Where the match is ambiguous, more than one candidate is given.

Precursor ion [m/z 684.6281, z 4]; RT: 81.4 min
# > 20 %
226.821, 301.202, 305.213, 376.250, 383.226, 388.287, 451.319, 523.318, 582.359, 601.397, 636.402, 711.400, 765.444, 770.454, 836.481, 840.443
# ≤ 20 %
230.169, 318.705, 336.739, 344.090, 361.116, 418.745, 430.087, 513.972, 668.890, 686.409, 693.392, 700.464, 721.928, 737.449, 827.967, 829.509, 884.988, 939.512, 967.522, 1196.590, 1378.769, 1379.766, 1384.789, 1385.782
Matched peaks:
305.213 → cleaved tag
361.116 → internal MND
376.250 → b1
451.319 → y1
513.972 → y8³⁺
523.318 → b2
582.359 → y2
601.397 → internal PAK[TMTpro]
636.402 → b3
686.409 → y6²⁺
693.392 → y3-H2O
700.464 → internal PAK[TMTpro]V
711.400 → y3
721.928 → y7²⁺
737.449 → a4
765.444 → b4
770.454 → y8²⁺
827.967 → y9²⁺
829.509 → internal PAK[TMTpro]VE
836.481 → b5
840.443 → y4
884.988 → y10²⁺
939.512 → y5
967.522 → b6
1196.590 → b8
Sequences that fit:
* [TMTpro]-AFLEAMNDPAK[TMTpro]VEEMK[TMTpro] 0.99
Modified residues: a TMTpro tag on the N-terminus, a TMTpro tag on K11 and a TMTpro tag on K16
Explained intensity: 79%
Cleavages seen: 15 of 15
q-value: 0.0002
Protein's organism: Bdellovibrio bacteriovorus
Neutral mass: 2734.483 Da
Residues whose order the peaks leave open: none

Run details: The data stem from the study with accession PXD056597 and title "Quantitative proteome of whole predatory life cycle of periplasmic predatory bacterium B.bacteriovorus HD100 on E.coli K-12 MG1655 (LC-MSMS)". Species of origin: Bdellovibrio bacteriovorus HD100. The digestion used trypsin. Instrument for these spectra: Orbitrap Fusion Lumos.